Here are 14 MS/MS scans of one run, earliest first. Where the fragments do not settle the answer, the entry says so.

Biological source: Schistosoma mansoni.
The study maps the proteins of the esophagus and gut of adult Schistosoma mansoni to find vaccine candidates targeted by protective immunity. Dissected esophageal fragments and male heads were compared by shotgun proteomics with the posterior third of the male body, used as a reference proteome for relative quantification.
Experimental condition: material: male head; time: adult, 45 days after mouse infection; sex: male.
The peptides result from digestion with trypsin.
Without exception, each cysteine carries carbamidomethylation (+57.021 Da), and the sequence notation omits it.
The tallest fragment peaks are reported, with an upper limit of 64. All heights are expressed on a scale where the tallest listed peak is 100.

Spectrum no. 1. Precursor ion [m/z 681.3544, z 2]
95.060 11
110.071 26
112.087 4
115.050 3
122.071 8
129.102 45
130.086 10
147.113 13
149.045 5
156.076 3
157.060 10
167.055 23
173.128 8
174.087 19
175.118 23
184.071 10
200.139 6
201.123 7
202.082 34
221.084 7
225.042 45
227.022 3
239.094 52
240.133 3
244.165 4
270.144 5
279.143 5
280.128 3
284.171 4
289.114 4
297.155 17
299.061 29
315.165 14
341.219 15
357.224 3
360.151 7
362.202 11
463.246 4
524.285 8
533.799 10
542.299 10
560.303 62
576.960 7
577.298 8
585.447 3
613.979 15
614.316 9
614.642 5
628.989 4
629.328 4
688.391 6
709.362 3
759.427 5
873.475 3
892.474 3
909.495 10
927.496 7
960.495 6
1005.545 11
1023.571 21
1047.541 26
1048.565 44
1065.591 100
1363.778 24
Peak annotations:
147.113: y1
362.202: y3
463.246: y4
560.303: y5
688.391: y6
759.427: y7
873.475: y8
1047.541: y10
202.082: b2
315.165: b3
129.102: y1-H2O
130.086: y1-NH3
184.071: b2-H2O
297.155: b3-H2O
174.087: a2
289.114: int SSN
360.151: int SSNA
Leading candidate: NSISSNAKPTSQK
Confidence: 99%
Chemical formula: C55H96N18O22
Precursor mass error: -0.3 ppm
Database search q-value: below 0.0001
Residues whose order the peaks leave open: N1-S2, S11-Q12

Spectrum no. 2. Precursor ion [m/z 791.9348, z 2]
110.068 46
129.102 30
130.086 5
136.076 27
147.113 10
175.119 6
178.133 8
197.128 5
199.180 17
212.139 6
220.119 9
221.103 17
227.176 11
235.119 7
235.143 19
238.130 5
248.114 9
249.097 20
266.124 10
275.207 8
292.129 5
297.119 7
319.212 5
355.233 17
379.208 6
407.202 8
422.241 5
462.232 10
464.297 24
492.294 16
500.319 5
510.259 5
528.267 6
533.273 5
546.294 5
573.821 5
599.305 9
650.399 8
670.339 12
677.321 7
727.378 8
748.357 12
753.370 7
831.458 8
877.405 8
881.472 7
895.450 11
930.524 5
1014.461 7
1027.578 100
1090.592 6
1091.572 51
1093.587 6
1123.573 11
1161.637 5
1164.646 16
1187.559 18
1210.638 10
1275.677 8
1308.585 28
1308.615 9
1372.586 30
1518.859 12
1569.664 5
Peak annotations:
147.113: y1
275.207: y2
422.241: y3
895.450: y8
1091.572: y10
546.294: y10^2+
227.176: b2
355.233: b3
492.294: b4
1090.592: b10
1161.637: b11
129.102: y1-H2O
130.086: y1-NH3
500.319: y5-CH4SO
831.458: y8-CH4SO
930.524: y9-CH4SO
1027.578: y10-CH4SO
1210.638: y11-H2O
670.339: y12-NH3^2+
199.180: a2
464.297: a4
379.208: int IQH
528.267: int PVTTE
599.305: int PVTTEA
110.068: Imm-H
Leading candidate: IIQHPVTTEAAM[+15.9949]KK
Confidence: 99%
Chemical formula: C69H119N19O21S
Precursor mass error: +0.1 ppm
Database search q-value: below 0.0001
Residues whose order the peaks leave open: P5-V6, T7-A10

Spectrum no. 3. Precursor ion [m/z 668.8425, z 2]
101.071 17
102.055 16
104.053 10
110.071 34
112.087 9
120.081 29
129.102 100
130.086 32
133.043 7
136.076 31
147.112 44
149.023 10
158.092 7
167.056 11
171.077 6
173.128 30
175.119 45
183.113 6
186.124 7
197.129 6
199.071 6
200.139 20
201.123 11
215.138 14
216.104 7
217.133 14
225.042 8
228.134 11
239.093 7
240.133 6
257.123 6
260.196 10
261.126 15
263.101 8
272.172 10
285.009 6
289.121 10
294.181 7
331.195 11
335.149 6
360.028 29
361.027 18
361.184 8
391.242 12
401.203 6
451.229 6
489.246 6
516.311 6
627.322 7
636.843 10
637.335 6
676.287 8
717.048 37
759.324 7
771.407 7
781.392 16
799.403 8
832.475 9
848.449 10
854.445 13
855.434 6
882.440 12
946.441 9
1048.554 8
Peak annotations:
147.112: y1
294.181: y2
627.322: b5
799.403: b7
946.441: b8
129.102: y1-H2O
130.086: y1-NH3
781.392: b7-H2O
882.440: b8-CH4SO
771.407: a7
102.055: Imm-E
104.053: Imm-M
112.087: Imm-R-NH3
120.081: Imm-F
Leading candidate: RINENATM[+15.9949]PFK
Confidence: 90%
Chemical formula: C57H93N17O18S
Precursor mass error: +7.4 ppm
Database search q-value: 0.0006
Residues whose order the peaks leave open: R1-N5, A6-T7

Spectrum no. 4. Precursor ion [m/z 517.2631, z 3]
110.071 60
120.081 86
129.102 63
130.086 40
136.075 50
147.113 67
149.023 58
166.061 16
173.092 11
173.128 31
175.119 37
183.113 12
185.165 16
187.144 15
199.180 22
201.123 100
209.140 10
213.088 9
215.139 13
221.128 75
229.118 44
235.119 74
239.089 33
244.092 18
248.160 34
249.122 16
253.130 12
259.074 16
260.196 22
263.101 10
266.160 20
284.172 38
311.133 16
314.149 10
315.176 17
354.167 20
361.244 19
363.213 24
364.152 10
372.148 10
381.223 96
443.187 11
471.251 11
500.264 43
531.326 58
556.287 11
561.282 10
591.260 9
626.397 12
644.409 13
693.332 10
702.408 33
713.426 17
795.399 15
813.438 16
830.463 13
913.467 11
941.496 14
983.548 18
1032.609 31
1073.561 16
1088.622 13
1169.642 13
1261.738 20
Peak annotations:
147.113: y1
284.172: y2
381.223: y3
702.408: y6
830.463: y7
1073.561: y9
229.118: b2
129.102: y1-H2O
130.086: y1-NH3
266.160: y2-H2O
363.213: y3-H2O
813.438: y7-NH3
941.496: y8-NH3
471.251: y8-NH3^2+
693.332: b12-H2O^2+
201.123: a2
364.152: int TFD
372.148: int DQQ
443.187: int DQQA
110.071: Imm-H
120.081: Imm-F
Leading candidate: VETFDQQALHPHK
Confidence: 99%
Chemical formula: C69H104N20O21
Precursor mass error: -0.7 ppm
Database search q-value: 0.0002
Residues whose order the peaks leave open: V1-E2, T3-F4, D5-Q6, A8-H10

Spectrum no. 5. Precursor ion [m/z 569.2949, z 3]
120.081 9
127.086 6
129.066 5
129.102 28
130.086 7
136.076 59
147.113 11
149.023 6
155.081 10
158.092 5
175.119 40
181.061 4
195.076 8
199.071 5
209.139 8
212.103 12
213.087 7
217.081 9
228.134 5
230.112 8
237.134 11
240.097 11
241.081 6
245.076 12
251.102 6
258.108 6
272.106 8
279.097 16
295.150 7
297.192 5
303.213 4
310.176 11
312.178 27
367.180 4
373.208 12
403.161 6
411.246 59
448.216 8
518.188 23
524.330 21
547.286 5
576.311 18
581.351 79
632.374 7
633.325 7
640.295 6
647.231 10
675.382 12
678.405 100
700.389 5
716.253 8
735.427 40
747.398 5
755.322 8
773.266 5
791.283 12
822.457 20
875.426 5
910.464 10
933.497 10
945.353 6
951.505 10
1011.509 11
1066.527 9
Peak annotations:
147.113: y1
303.213: y2
576.311: y5
675.382: y6
237.134: b2
129.102: y1-H2O
130.086: y1-NH3
209.139: a2
136.076: Imm-Y
Leading candidate: HVIYGM[+15.9949]SNLVTGDRK
Confidence: 90%
Chemical formula: C73H120N22O23S
Precursor mass error: +0.7 ppm
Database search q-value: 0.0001
Residues whose order the peaks leave open: H1-V2, I3-L9, T11-D13

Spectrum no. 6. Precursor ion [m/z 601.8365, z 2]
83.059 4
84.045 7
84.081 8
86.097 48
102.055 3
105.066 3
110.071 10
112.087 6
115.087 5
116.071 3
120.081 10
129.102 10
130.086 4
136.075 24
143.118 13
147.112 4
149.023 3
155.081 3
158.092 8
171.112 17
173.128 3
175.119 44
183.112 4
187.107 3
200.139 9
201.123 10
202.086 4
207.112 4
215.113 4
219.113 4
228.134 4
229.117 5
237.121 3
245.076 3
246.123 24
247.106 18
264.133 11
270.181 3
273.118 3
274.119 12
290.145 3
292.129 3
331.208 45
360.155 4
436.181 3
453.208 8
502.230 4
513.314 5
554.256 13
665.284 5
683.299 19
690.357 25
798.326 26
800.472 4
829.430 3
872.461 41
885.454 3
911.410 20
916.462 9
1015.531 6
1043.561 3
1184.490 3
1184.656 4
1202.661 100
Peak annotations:
175.119: y1
331.208: y3
690.357: y6
171.112: b2
270.181: b3
513.314: b5
872.461: b8
158.092: y1-NH3
215.113: y2-NH3
829.430: y7-NH3
916.462: y8-NH3
1015.531: y9-NH3
143.118: a2
1202.661: precursor
360.155: int PFD
112.087: Imm-R-NH3
120.081: Imm-F
Leading candidate: VAVSRPFDVGR
Confidence: 99%
Chemical formula: C53H87N17O15
Precursor mass error: +1.4 ppm
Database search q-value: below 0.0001
Residues whose order the peaks leave open: V1-A2, S4-R5, P6-D8, V9-G10
Further peaks fit a co-eluting peptide: QYLDETYDR, charge 2, m/z 601.77; its peaks: y2 290.145, b2 292.129, y3 453.208, y4 554.256, y5 683.299, y6 798.326, y7 911.410

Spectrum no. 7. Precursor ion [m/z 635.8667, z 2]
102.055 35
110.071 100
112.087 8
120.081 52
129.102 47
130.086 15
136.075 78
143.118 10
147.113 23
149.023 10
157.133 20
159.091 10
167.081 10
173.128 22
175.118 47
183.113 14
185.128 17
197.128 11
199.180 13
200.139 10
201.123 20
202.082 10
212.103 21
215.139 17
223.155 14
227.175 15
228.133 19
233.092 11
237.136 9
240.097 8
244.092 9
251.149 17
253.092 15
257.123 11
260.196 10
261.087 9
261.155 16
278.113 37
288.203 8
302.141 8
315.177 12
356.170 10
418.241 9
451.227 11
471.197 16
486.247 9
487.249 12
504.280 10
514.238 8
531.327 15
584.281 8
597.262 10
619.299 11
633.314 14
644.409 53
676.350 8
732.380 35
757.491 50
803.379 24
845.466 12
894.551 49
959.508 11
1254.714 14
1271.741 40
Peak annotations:
175.118: y1
418.241: y4
531.327: y5
644.409: y6
757.491: y7
894.551: y8
278.113: b2
514.238: b4
261.087: b2-NH3
486.247: a4
110.071: Imm-H
112.087: Imm-R-NH3
136.075: Imm-Y
Leading candidate: YNVHLLIVGSR
Confidence: 99%
Chemical formula: C58H95N17O15
Precursor mass error: -0.4 ppm
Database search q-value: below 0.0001
Residues whose order the peaks leave open: Y1-N2, V8-S10
Further peaks fit a co-eluting peptide: AFHDLSNNEELPNSELIDKDNK, charge 4, m/z 636.31; its peaks: y1 147.113, y2 261.155, b3 356.170, b4 471.197, y4 504.280, b5 584.281, y7 845.466

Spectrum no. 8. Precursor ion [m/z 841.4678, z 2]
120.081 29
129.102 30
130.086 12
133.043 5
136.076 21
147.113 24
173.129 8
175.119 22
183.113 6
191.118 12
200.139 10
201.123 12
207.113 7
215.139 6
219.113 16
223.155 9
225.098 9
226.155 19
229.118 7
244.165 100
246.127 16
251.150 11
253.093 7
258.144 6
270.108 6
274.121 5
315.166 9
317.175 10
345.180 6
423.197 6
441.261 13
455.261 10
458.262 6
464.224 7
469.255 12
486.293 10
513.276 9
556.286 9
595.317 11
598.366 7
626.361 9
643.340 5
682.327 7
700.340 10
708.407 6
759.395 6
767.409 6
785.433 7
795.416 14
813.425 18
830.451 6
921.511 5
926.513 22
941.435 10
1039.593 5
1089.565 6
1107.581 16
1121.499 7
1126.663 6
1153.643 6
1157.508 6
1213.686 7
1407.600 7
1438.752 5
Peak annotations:
147.113: y1
244.165: y2
643.340: y6
1213.686: y12
219.113: b2
469.255: b4
556.286: b5
700.340: b7
813.425: b8
926.513: b9
1039.593: b10
1153.643: b11
129.102: y1-H2O
130.086: y1-NH3
226.155: y2-H2O
682.327: b7-H2O
795.416: b8-H2O
191.118: a2
441.261: a4
785.433: a8
173.129: int SL-CO
183.113: int SL-H2O
201.123: int SL
223.155: int LH-CO
225.098: int HS
251.150: int LH
258.144: int GSL
120.081: Imm-F
Leading candidate: AFLHSGSLILNVADPK
Confidence: 99%
Chemical formula: C77H124N20O22
Precursor mass error: +0.7 ppm
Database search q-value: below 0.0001
Residues whose order the peaks leave open: A1-F2, L3-H4, G6-S7, V12-D14

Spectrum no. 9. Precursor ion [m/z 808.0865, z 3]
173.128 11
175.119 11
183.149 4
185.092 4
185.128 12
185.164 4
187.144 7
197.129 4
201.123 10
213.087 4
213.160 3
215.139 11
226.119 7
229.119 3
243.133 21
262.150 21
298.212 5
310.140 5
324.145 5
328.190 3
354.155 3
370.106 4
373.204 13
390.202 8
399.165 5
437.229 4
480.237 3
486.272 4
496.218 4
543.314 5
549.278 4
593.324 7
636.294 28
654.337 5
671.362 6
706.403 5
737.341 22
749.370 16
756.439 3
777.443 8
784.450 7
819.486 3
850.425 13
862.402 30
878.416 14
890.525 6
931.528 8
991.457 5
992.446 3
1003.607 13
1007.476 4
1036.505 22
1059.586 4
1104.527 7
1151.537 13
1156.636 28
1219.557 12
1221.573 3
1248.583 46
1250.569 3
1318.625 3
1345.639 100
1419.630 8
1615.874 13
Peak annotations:
175.119: y1
262.150: y2
636.294: y6
749.370: y7
878.416: y8
1419.630: y13
185.128: b2
298.212: b3
777.443: b7
890.525: b8
1003.607: b9
310.140: y6-NH3^2+
437.229: int WHI
480.237: int GVWH
Leading candidate: ALLGVWHILPSNNEEISATDSR
Confidence: 99%
Chemical formula: C106H168N30O35
Precursor mass error: +3.6 ppm
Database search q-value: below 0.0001
Residues whose order the peaks leave open: A1-L2, G4-H7, P10-E14, S17-D20
Further peaks fit a co-eluting peptide: SIAPPDWITMCVAR, charge 2, m/z 808.90; its peaks: b2 201.123, y6 737.341, y7 850.425, y8 1036.505, y9 1151.537, y10 1248.583, y11 1345.639

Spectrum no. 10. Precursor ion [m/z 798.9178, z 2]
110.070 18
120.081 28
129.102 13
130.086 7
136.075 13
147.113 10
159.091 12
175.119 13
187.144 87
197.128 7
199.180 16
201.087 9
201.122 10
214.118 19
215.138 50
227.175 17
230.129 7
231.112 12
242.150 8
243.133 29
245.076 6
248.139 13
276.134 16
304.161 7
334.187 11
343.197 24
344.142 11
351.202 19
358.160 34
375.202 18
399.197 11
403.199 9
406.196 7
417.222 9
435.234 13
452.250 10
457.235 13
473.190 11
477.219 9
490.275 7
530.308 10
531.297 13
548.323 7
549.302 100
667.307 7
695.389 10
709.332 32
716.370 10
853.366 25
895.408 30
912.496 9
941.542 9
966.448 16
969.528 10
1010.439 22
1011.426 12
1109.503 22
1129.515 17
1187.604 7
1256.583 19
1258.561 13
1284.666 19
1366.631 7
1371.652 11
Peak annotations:
175.119: y1
941.542: y8
1187.604: y10
1284.666: y11
214.118: b2
Leading candidate: VNVPMDSLINELPR
Confidence: 90%
Chemical formula: C69H117N19O22S
Precursor mass error: -8.2 ppm
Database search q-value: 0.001
Residues whose order the peaks leave open: V1-N2, M5-D6, S7-P13
Further peaks fit a co-eluting peptide: TIQFVDWCPTGFK, charge 2, m/z 799.89; its peaks: y1 147.113, b2 215.138, b3 343.197, y3 351.202, y4 452.250, y5 549.302, y6 709.332, y7 895.408, y8 1010.439, y9 1109.503, y10 1256.583

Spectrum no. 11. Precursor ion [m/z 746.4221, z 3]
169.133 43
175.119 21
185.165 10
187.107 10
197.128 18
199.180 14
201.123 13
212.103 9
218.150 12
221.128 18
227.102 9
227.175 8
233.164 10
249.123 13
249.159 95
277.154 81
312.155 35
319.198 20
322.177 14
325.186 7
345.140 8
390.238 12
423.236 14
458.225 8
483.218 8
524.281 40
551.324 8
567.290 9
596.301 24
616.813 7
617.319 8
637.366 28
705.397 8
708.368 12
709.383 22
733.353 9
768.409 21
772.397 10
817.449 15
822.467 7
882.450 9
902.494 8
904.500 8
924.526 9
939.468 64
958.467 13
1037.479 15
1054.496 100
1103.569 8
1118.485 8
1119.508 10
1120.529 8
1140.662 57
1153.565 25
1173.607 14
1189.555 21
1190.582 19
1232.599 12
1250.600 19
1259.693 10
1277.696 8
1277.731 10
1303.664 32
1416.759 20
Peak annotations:
218.150: y2
319.198: y3
1140.662: y11
1277.731: y12
924.526: y18^2+
277.154: b2
390.238: b3
201.123: y2-NH3
249.159: a2
325.186: int PNI
345.140: int SGEA
596.301: int PNIAEA
Leading candidate: LYILSGEALHPNIAEALITAK
Confidence: 90%
Chemical formula: C103H169N25O30
Precursor mass error: -1.0 ppm
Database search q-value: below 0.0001
Residues whose order the peaks leave open: L1-Y2, L4-L9, P11-I18, A20-K21

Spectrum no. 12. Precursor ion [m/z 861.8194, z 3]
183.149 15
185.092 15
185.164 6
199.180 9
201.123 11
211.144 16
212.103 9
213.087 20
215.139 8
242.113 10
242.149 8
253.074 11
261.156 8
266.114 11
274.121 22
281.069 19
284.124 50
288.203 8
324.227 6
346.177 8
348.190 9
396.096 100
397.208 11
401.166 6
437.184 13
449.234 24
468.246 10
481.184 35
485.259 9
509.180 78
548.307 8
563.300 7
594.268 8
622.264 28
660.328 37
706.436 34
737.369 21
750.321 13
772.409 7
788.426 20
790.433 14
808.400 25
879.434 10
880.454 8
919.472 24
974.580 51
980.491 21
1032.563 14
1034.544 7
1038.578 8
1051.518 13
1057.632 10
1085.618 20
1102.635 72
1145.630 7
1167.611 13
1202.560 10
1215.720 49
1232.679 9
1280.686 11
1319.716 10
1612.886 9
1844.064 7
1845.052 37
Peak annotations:
261.156: y2
449.234: y4
660.328: y6
788.426: y7
1038.578: y9
1167.611: y10
1280.686: y11
1845.052: y16
213.087: b2
284.124: b3
397.208: b4
468.246: b5
1085.618: y20-NH3^2+
266.114: b3-H2O
185.092: a2
324.227: int IPI
Leading candidate: DPALATGIPILQLLEHIKPNSTNK
Confidence: 99%
Chemical formula: C116H195N31O35
Precursor mass error: -2.6 ppm
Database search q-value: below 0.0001
Residues whose order the peaks leave open: D1-P2, T6-I8, P9-L13, H16-I17, P19-N20, S21-T22, N23-K24

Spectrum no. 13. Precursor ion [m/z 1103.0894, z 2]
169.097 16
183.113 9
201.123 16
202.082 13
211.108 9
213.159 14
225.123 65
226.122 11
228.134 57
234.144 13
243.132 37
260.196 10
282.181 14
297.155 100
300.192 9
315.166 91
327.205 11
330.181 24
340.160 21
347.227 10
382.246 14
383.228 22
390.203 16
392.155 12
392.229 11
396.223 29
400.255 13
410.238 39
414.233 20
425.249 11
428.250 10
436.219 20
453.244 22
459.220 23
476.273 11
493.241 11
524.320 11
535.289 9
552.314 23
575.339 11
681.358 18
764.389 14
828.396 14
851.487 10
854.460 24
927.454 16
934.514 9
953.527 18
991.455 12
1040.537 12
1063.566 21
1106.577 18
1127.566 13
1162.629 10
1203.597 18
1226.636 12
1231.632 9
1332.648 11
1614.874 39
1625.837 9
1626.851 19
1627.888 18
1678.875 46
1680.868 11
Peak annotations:
234.144: y2
347.227: y3
476.273: y4
575.339: y5
851.487: y7
1127.566: y9
1226.636: y10
1678.875: y15
228.134: b2
315.166: b3
428.250: b4
1063.566: y9-CH4SO
1162.629: y10-CH4SO
1614.874: y15-CH4SO
211.108: b2-NH3
297.155: b3-H2O
410.238: b4-H2O
400.255: a4
282.181: int SIV-H2O
300.192: int SIV
327.205: int NLV
340.160: int PGAN
414.233: int NSIV
453.244: int PGANL
552.314: int PGANLV
Leading candidate: LNSIVPGANLVEM[+15.9949]YLVEISK
Confidence: 99%
Chemical formula: C99H165N23O31S
Precursor mass error: -5.4 ppm
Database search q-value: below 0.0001
Residues whose order the peaks leave open: L1-N2, P6-L10, E12-M13, Y14-L15, S19-K20

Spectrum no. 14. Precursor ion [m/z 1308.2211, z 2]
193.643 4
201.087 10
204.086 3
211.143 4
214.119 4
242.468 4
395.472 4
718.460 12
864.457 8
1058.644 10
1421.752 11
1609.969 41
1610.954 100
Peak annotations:
718.460: y6
1609.969: y14
201.087: b2
Leading candidate: AELATDEYLPITQLPLEGFILLR
Confidence: 60%